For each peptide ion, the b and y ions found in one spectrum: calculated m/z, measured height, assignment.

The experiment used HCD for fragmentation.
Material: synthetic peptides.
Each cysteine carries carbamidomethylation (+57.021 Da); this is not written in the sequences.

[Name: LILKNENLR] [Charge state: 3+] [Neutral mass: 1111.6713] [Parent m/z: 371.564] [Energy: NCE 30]
886.5105: 5 y7; 773.4265: 29 y6
645.3315: 100 y5; 531.2885: 13 y4
500.3009: 3 y8(2+); 443.7589: 16 y7(2+)
402.2459: 10 y3; 387.2169: 33 y6(2+)
356.2236: 2 b6(2+); 288.2030: 4 y2
227.1754: 7 b2; 175.1190: 10 y1
//

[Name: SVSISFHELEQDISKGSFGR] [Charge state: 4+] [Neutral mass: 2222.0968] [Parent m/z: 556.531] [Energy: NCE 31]
966.5003: 3 y9; 918.9474: 16 y16(2+)
875.4314: 4 y15(2+); 851.4734: 3 y8
801.8972: 18 y14(2+); 738.3893: 16 y7
733.3677: 16 y13(2+); 679.6727: 100 y18(3+)
668.8464: 9 y12(2+); 650.6620: 10 y17(3+)
612.9673: 29 y16(3+); 612.3044: 4 y11(2+)
583.9567: 6 y15(3+); 547.7831: 6 y10(2+)
534.9339: 14 y14(3+); 523.2623: 21 y5
483.7538: 1 y9(2+); 466.2408: 3 y4
426.2403: 8 y8(2+); 369.6983: 5 y7(2+)
326.1823: 4 y6(2+); 274.1397: 3 b3
187.1077: 25 b2; 175.1190: 3 y1
//

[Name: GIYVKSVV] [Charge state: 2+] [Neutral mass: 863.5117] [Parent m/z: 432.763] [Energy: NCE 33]
747.4399: 4 b7; 694.4134: 33 y6
648.3715: 8 b6; 531.3501: 38 y5
432.2816: 100 y4; 347.7103: 4 y6(2+)
334.1761: 22 b3; 217.1547: 6 y2
171.1128: 45 b2; 118.0863: 39 y1
//

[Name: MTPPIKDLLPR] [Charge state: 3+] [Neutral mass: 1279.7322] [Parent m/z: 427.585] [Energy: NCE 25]
951.5986: 4 y8; 854.5458: 1 y7
741.4617: 2 y6; 613.3668: 5 y5
575.3531: 11 y10(2+); 524.8293: 100 y9(2+)
498.3398: 4 y4; 476.3029: 16 y8(2+)
385.2558: 2 y3; 371.2345: 1 y6(2+)
272.1717: 5 y2; 233.0954: 11 b2
//

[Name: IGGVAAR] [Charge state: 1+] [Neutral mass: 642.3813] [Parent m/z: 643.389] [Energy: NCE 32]
530.3045: 20 y6; 469.2769: 11 b6
398.2398: 18 b5; 327.2027: 13 b4
317.1932: 6 y3; 246.1561: 8 y2
228.1343: 26 b3; 175.1190: 100 y1
//

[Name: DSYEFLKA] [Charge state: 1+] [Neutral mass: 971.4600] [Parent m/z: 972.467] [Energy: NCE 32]
857.4404: 4 y7; 770.4083: 6 y6
755.3246: 7 b6; 642.2406: 35 b5
607.3450: 5 y5; 495.1722: 100 b4
478.3024: 13 y4; 366.1296: 33 b3
331.2340: 18 y3; 218.1499: 42 y2
203.0663: 4 b2
//

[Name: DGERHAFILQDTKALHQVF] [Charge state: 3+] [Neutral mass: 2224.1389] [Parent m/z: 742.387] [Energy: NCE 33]
1282.6174: 8 b11; 1186.6215: 7 y10
1167.5906: 9 b10; 1058.5629: 6 y9
1039.5320: 23 b9; 981.0031: 8 b17(2+)
943.5359: 7 y8; 926.4479: 41 b8
916.9738: 39 b16(2+); 848.4443: 9 b15(2+)
842.4883: 6 y7; 813.3638: 48 b7
791.9023: 12 b14(2+); 756.3837: 3 b13(2+)
714.3933: 4 y6; 692.3362: 4 b12(2+)
666.2954: 25 b6; 643.3562: 5 y5
641.8124: 14 b11(2+); 595.2583: 12 b5
584.2989: 13 b10(2+); 530.2722: 13 y4
520.2696: 19 b9(2+); 472.2716: 3 y8(2+)
463.7276: 63 b8(2+); 458.1994: 6 b4
407.1855: 100 b7(2+); 333.6513: 43 b6(2+)
322.1818: 5 y5(2+); 298.1328: 7 b5(2+)
265.1547: 8 y2; 166.0863: 28 y1
//

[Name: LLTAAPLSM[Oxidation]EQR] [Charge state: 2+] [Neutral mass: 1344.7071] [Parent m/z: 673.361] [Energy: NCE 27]
1119.5463: 17 y10; 1018.4986: 12 y9
947.4615: 19 y8; 876.4244: 100 y7
779.3716: 2 y6; 666.2875: 5 y5
579.2555: 2 y4; 560.2768: 5 y10(2+)
474.2344: 11 y8(2+); 470.2973: 13 b5
438.7158: 28 y7(2+); 399.2602: 5 b4
328.2231: 9 b3; 303.1775: 2 y2
227.1754: 15 b2; 175.1190: 2 y1
//

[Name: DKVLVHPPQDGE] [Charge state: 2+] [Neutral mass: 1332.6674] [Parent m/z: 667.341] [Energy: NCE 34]
1090.5527: 10 y10; 1014.5731: 1 b9
991.4843: 13 y9; 878.4003: 4 y8
779.3318: 9 y7; 692.4090: 19 b6
642.2729: 100 y6; 609.8275: 2 y11(2+)
565.3036: 2 b10(2+); 555.3501: 5 b5
545.2202: 14 y5; 507.7902: 2 b9(2+)
456.2816: 7 b4; 448.1674: 2 y4
343.1976: 25 b3; 320.1089: 3 y3
244.1292: 31 b2; 205.0819: 5 y2
148.0604: 7 y1
//

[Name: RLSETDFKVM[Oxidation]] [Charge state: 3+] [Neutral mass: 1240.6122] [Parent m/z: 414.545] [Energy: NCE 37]
702.3417: 24 b6; 655.3120: 13 y5
587.3148: 7 b5; 540.2850: 38 y4
486.2671: 100 b4; 393.2166: 48 y3
357.2245: 79 b3; 270.1924: 50 b2
265.1216: 54 y2; 166.0532: 90 y1
//

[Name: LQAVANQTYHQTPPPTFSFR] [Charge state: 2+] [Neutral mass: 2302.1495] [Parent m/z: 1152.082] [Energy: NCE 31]
1891.9086: 4 y16; 1820.8715: 3 y15
1706.8285: 2 y14; 1578.7699: 8 y13
1477.7223: 9 y12; 1452.7230: 1 b13
1355.6703: 17 b12; 1314.6589: 18 y11
1254.6226: 12 b11; 1177.6000: 17 y10
1126.5640: 10 b10; 1049.5415: 26 y9
1031.5107: 6 y18(2+); 995.9921: 3 y17(2+)
989.5051: 2 b9; 948.4938: 100 y8
946.4579: 4 y16(2+); 910.9394: 3 y15(2+)
851.4410: 15 y7; 826.4418: 2 b8
754.3882: 8 y6; 725.3940: 3 b7
657.8331: 1 y11(2+); 657.3355: 2 y5
597.3355: 1 b6; 556.2878: 3 y4
483.2926: 1 b5; 412.2554: 5 b4
409.2194: 6 y3; 322.1874: 3 y2
313.1870: 22 b3; 242.1499: 13 b2
175.1190: 6 y1
//

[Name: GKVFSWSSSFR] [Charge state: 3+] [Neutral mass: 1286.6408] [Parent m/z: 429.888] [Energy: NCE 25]
856.3948: 6 y7; 792.4039: 3 b7
769.3628: 4 y6; 705.3719: 10 b6
583.2834: 100 y5; 519.2925: 22 b5
502.2352: 2 y8(2+); 496.2514: 91 y4
432.2605: 14 b4; 409.2194: 39 y3
396.7056: 1 b7(2+); 353.1896: 6 b6(2+)
322.1874: 11 y2; 292.1454: 7 y5(2+)
285.1921: 7 b3; 248.6293: 5 y4(2+)
205.1133: 1 y3(2+); 186.1237: 17 b2
175.1190: 6 y1
//